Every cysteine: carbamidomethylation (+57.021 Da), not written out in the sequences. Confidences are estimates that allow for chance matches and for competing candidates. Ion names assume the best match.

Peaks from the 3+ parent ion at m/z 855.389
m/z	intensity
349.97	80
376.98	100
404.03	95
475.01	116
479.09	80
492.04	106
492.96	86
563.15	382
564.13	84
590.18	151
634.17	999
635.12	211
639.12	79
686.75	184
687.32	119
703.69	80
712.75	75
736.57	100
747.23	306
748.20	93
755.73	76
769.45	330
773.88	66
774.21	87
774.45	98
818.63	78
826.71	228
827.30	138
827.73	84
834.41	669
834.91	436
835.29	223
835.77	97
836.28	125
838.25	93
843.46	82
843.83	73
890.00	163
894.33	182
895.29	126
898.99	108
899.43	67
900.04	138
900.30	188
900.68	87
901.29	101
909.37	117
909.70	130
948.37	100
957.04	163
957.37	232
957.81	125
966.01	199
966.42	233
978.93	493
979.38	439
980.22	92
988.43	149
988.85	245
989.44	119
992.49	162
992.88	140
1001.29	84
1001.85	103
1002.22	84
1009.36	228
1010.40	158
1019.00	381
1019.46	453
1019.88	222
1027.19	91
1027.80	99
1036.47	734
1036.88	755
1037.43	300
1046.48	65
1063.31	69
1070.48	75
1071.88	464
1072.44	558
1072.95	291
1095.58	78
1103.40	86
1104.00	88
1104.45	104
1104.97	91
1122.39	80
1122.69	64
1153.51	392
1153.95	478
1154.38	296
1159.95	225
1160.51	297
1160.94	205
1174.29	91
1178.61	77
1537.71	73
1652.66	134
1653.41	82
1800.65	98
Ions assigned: 376.98 y3 +SDR, 492.04 y4 +D, 563.15 y5 +A, 634.17 y6 +A, 747.23 y7 +I, 894.33 y8 +F, 1009.36 y9 +D, 1122.39 y10 +L, 686.75 y12²⁺ +HI, 736.57 y13²⁺ +V, 834.41 y15²⁺ +PV, 898.99 y16²⁺ +E, 978.93 y17²⁺ +C, 1036.47 y18²⁺ +D, 1072.44 y19²⁺ +A, 1153.95 y20²⁺ +Y, 909.70 b15²⁺, 966.01 b16²⁺ +I, 1001.85 b17²⁺ +A, 1104.45 y10-H2O, 404.03 b3-H2O, 590.18 b5-H2O, 712.75 b12-H2O²⁺, 1537.71 b13-H2O, 1652.66 b14-H2O, 900.30 b15-H2O²⁺, 957.04 b16-H2O²⁺, 475.01 b4-H2O or y4-NH3, 769.45 y20³⁺ or b13-H2O²⁺, 992.49 b17-H2O²⁺ or y9-NH3, 564.13 y5 isotope, 635.12 y6 isotope, 748.20 y7 isotope, 895.29 y8 isotope, 1010.40 y9 isotope
Interpretation: EEYADCEPVVHILDFIAADSDR, 99%
Molecular formula: C111H166N28O40S
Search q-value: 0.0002
From protein: Acyl-[acyl-carrier-protein]--UDP-N-acetylglucosamine O-acyltransferase (lpxA, A0A179BFQ5)

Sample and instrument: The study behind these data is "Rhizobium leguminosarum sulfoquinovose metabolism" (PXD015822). Derived from Rhizobium cf. leguminosarum. Experimental condition: material: whole cell lysate; treatment: sulfoquinovose. Digest: trypsin. Note that the data were acquired on LTQ Orbitrap Elite with CID fragmentation. Fragment m/z values are accurate only to about 0.5.